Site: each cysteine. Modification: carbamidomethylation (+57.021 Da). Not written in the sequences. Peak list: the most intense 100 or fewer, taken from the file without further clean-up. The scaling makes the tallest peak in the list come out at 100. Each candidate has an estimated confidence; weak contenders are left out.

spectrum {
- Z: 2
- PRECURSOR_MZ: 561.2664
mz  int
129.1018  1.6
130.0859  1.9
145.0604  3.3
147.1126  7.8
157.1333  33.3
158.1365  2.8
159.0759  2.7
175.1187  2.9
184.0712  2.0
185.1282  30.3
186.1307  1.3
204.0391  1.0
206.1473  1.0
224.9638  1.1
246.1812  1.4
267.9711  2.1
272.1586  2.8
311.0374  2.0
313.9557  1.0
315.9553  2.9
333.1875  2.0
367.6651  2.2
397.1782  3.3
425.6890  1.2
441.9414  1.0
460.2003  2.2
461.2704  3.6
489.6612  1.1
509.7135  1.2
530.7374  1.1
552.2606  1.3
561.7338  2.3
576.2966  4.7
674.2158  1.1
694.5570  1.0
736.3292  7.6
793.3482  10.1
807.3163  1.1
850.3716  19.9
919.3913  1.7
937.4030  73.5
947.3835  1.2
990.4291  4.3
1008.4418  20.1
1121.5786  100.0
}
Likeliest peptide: LASGGCDNTVK
Confidence in the match: secure
Calculated mass: 1120.5183 Da | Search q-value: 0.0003
Labelled peaks:
937.4030  y9
157.1333  a2
185.1282  b2
1008.4418  y10
850.3716  y8
793.3482  y7
147.1126  y1
736.3292  y6
576.2966  y5
990.4291  y10-H2O
461.2704  y4
397.1782  y7++
145.0604  internal SG
272.1586  b3
158.1365  a2 isotope
159.0759  internal AS
460.2003  y9-H2O++
130.0859  y1-NH3
919.3913  y9-H2O
129.1018  y1-H2O
246.1812  y2
552.2606  precursor-H2O++
186.1307  b2 isotope
425.6890  y8++

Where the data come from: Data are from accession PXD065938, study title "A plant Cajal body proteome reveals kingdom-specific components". The sample is from Nicotiana benthamiana. Conditions of this sample: material: leaf nuclear fractions and isolated Cajal bodies; extract: fluorescence-activated sorted nuclei and particles, crosslink reversed; method: label-free, Orbitrap Exploris 480, top20 HCD; pooled peak list. Digested with trypsin. Where isotope peaks gave a fragment's charge, it was converted to its singly charged m/z.